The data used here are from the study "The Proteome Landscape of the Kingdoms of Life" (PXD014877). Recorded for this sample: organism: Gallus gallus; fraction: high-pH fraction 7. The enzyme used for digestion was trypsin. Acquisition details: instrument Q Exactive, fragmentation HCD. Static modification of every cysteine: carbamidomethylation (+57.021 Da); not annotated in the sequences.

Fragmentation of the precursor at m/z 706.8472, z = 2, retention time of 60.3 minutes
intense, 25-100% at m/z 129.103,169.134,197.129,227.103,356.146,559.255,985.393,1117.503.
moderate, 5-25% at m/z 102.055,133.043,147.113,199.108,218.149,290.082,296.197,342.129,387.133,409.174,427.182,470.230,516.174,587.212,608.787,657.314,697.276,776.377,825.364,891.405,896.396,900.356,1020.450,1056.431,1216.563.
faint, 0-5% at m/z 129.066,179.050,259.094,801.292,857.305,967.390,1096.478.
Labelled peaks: immonium E = 102.06; y1-H2O = 129.10; y1 = 147.11; a2 = 169.13; b2 = 197.13; internal-PE-CO = 199.11; y2 = 218.15; internal-PE = 227.10; b3 = 296.20; internal-PED = 342.13; y10^2 = 559.26; y11^2 = 608.79; y12^2 = 657.31; y7 = 776.38; y8 = 891.41; y9 = 1020.45; b10 = 1096.48; y10 = 1117.50; y11 = 1216.56
Putative IDs: {"VPVPEDSQDEVAK": "99%"}
Modified residues: none | Elemental formula: C60H97N15O24 | Monoisotopic mass: 1411.6831 Da | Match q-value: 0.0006 | Protein match: protein-tyrosine-phosphatase (PTPN14, F1NVR5) | Protein positions: 882-894 | Species: Gallus gallus | Residues the ladder does not order: S7-E10